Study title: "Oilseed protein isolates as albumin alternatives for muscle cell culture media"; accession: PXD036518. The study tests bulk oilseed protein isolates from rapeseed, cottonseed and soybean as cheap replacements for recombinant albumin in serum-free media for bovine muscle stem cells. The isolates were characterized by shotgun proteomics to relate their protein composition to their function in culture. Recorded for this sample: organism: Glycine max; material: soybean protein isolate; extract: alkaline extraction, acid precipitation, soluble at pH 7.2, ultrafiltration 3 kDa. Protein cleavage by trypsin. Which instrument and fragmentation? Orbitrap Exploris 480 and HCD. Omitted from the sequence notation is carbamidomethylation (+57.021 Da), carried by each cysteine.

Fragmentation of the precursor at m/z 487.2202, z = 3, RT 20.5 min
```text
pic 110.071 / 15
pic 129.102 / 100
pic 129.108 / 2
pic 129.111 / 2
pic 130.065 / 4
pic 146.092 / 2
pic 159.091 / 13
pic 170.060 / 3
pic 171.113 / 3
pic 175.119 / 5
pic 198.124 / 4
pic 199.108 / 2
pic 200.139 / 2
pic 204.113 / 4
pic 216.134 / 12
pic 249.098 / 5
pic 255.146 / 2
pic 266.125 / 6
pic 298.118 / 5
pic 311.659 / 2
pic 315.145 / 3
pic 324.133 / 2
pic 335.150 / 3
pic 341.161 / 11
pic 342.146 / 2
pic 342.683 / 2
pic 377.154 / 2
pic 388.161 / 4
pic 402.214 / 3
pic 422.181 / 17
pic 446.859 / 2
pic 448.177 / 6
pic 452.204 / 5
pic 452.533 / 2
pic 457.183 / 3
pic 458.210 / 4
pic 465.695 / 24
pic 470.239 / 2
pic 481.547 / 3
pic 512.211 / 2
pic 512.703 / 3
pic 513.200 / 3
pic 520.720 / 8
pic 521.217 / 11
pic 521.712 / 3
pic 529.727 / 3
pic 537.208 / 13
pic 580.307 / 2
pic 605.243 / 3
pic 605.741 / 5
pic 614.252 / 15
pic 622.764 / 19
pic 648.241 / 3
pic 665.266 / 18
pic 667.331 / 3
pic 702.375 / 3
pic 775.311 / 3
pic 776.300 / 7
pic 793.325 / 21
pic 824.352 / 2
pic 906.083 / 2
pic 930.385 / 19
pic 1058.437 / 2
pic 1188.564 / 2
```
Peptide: SKWQHQQDSCR
Estimated probability: 99%
Mods: only the fixed ones
Calculated monoisotopic mass: 1458.6422 Da
Mass error: -2.4 ppm
Bonds covered: 10 of 10
Protein: 2S seed storage albumin protein (P19594)
Observed mass: 1458.639 Da
Peptide ends: one end was not made by the enzyme
Order not shown by the fragments: none
Peak labels: [(465.695, "y7^2"), (793.325, "y6"), (622.764, "y9^2"), (930.385, "y7"), (665.266, "y5"), (422.181, "y3"), (110.071, "imm. H"), (614.252, "y9-17^2"), (159.091, "imm. W"), (537.208, "y4"), (216.134, "b2"), (521.217, "y8-17^2"), (520.720, "y8-18^2"), (776.300, "y6-17"), (266.125, "internal QH"), (175.119, "y1"), (452.204, "internal WQH"), (458.210, "y10^3"), (388.161, "y6-18^2"), (198.124, "b2-18"), (315.145, "internal WQ"), (648.241, "y5-17"), (457.183, "y7-17^2"), (335.150, "y2"), (481.547, "precursor-17^3"), (667.331, "b5"), (529.727, "y8^2"), (402.214, "b3"), (775.311, "y6-18"), (324.133, "y5-18^2"), (199.108, "b2-17"), (1058.437, "y8")]